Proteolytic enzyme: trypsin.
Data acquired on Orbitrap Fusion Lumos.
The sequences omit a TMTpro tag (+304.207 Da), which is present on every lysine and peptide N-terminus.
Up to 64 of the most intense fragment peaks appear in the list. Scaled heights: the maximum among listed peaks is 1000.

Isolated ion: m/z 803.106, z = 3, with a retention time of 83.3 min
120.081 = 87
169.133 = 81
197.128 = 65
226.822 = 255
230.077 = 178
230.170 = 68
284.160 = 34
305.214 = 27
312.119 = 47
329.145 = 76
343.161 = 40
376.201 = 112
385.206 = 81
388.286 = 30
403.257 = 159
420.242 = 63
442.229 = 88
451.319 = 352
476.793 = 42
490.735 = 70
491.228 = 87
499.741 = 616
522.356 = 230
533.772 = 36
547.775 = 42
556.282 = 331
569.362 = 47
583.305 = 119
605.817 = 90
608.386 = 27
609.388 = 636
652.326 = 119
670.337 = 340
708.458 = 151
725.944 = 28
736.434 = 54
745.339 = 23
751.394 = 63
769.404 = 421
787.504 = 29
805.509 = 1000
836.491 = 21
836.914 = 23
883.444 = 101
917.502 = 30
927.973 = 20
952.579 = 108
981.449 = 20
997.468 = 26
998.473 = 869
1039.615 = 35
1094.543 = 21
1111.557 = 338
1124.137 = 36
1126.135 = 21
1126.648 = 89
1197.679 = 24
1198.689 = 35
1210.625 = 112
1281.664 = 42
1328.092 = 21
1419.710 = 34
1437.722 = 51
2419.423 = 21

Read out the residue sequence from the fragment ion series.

The precursor ion (m/z 803.106, charge 3+) has a neutral mass of 2406.296 Da.

y ladder from the C-terminus, baseline water + proton = 19.018:
y1 451.319: +432.301 = K(+304.21)
y2 522.356: +71.037 = A
y3 609.388: +87.032 = S
y4 708.458: +99.070 = V
y5 805.509: +97.051 = P
y6 952.579: +147.070 = F
y7 1039.615: +87.036 = S
y8 1126.648: +87.033 = S
y9 1197.679: +71.031 = A
MH+ - last y ion: 1209.62 = an unread stretch

b ions: N-terminus first, starting mass one proton (1.007):
b1 420.242: +419.235 = D with the terminal +304.21
b2 583.305: +163.063 = Y
b3 670.337: +87.032 = S
b4 769.404: +99.067 = V
b5 883.444: +114.040 = N
b6 998.473: +115.029 = D
b7 1111.557: +113.084 = L/I
b8 1210.625: +99.068 = V
b9 1281.664: +71.039 = A

Record: peptide DYSVNDLVASSFPVSAK, matched; mass 2406.293 Da, calculated. Telling L from I takes more than these masses.

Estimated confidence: 99%
What each peak is:
| m/z | ion |
|---|---|
| 120.08 | immonium F |
| 169.13 | internal PV-CO |
| 197.13 | internal PV |
| 230.08 | internal ND |
| 284.16 | internal PVS |
| 305.21 | whole tag |
| 329.15 | internal VND |
| 343.16 | internal NDL |
| 403.26 | y5++ |
| 420.24 | b1+ |
| 442.23 | internal VNDL |
| 451.32 | y1+ |
| 476.79 | y6++ |
| 522.36 | y2+ |
| 583.31 | b2+ |
| 609.39 | y3+ |
| 652.33 | b3-H2O+ |
| 670.34 | b3+ |
| 708.46 | y4+ |
| 751.39 | b4-H2O+ |
| 769.40 | b4+ |
| 787.50 | y5-H2O+ |
| 805.51 | y5+ |
| 883.44 | b5+ |
| 952.58 | y6+ |
| 981.45 | b6-NH3+ |
| 998.47 | b6+ |
| 1039.62 | y7+ |
| 1111.56 | b7+ |
| 1126.65 | y8+ |
| 1197.68 | y9+ |
| 1198.69 | y9+ 13C |
| 1210.63 | b8+ |
| 1281.66 | b9+ |
| 1437.72 | b11-H2O+ |